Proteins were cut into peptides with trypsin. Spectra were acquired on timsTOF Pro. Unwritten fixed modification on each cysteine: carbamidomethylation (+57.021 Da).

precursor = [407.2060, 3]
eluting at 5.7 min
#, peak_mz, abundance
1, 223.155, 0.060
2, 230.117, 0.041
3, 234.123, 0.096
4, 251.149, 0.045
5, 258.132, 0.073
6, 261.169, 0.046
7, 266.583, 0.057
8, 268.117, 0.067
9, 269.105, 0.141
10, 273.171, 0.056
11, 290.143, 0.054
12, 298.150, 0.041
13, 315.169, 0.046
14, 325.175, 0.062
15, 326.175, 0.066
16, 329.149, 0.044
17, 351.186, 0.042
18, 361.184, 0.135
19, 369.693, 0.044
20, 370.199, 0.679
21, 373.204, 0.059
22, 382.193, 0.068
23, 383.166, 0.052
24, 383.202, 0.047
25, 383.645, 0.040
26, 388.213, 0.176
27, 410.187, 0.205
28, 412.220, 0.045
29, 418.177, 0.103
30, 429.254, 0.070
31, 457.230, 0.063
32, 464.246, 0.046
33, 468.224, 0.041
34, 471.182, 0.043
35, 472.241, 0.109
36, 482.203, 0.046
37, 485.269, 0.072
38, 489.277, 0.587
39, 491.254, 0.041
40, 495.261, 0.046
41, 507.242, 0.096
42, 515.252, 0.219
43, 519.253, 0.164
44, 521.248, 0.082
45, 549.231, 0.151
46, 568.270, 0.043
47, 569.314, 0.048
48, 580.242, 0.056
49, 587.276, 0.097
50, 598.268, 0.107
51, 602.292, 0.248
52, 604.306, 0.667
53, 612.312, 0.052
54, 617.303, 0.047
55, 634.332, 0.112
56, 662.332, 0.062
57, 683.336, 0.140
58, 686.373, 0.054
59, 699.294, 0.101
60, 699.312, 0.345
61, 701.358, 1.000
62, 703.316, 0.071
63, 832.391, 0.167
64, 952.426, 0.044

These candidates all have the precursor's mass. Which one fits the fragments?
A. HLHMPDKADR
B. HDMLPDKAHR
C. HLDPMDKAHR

(A)
Ion types: b and y; matched: 10 for A, 0 for B and 1 for C.

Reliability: 99%
Peak identities: 290.143 y2 | 361.184 y3 | 489.277 y4 | 604.306 y5 | 701.358 y6 | 351.186 y6++ | 832.391 y7 | 251.149 b2 | 388.213 b3 | 519.253 b4 | 587.276 y5-NH3 | 683.336 y6-H2O | 952.426 y8-NH3 | 370.199 b3-H2O | 457.230 b8-NH3++ | 223.155 a2 | 491.254 a4 | 269.105 int HM | 315.169 int DKA | 382.193 int LHM | 412.220 int PDKA